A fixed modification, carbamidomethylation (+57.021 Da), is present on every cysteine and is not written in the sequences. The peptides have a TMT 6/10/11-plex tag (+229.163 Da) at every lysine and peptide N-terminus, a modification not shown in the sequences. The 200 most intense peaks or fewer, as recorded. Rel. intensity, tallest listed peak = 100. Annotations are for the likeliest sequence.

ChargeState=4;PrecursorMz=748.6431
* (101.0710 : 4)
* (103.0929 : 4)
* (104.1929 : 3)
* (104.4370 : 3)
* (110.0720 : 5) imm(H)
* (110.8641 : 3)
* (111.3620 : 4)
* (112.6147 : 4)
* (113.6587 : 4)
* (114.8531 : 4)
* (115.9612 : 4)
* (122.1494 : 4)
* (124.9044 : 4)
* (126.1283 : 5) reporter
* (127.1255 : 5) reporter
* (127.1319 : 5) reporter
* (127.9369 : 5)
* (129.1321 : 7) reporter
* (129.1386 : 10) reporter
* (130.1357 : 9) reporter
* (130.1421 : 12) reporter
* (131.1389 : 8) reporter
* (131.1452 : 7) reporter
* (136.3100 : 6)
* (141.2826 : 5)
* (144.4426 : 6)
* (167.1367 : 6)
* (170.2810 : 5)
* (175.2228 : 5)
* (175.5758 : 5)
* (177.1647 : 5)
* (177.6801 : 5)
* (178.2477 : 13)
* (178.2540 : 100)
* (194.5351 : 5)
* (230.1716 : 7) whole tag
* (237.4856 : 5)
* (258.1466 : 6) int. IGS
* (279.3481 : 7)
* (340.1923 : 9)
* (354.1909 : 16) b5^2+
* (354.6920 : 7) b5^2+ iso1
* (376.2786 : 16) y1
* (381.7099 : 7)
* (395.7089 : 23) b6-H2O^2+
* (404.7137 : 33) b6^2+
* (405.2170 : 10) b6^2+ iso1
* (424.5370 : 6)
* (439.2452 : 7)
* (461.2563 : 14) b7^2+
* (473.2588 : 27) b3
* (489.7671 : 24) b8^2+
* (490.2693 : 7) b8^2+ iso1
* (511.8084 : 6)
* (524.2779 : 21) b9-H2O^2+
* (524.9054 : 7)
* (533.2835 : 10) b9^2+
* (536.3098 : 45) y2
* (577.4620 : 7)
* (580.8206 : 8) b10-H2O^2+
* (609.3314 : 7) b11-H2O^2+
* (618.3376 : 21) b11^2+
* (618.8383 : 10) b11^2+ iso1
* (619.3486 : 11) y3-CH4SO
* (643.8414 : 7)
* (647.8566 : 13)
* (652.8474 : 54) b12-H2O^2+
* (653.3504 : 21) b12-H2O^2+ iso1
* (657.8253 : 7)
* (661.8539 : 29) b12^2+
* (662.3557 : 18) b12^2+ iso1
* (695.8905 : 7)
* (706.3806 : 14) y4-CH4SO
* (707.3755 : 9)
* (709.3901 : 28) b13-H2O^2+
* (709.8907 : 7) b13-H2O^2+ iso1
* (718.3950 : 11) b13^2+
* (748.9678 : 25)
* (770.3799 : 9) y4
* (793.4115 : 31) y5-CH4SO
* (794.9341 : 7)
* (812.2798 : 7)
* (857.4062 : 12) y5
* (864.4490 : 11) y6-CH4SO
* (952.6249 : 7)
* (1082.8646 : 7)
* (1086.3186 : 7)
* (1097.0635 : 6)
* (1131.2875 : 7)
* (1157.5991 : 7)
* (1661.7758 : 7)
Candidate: DGAPHTIGSLGSIIGLSSGNASSM(+15.99)CK
Estimated confidence: 0.99
Could also be: none found
Mods: oxidation on M24
Molecular formula: C119[13C]8H213N33[15N]2O43S2
Calculated monoisotopic mass: 2990.5207 Da
Error: +7.5 ppm
Intensity explained: 61%
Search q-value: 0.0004
Source protein: Transcriptional regulator, MarR family (Dhaf_1292, B8G230)
Location: 47-72
Protein's organism: Desulfitobacterium hafniense
Observed mass: 2990.543 Da

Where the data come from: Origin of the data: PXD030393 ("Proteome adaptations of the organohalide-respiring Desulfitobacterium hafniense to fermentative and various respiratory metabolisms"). Derived from Desulfitobacterium hafniense DCB-2. The sample: strain: DCB-2; material: cells; extract: OFF-Gel peptide fraction; fraction: 09. Enzymatic digestion was performed using trypsin. Which instrument and fragmentation? Orbitrap Fusion Lumos and HCD.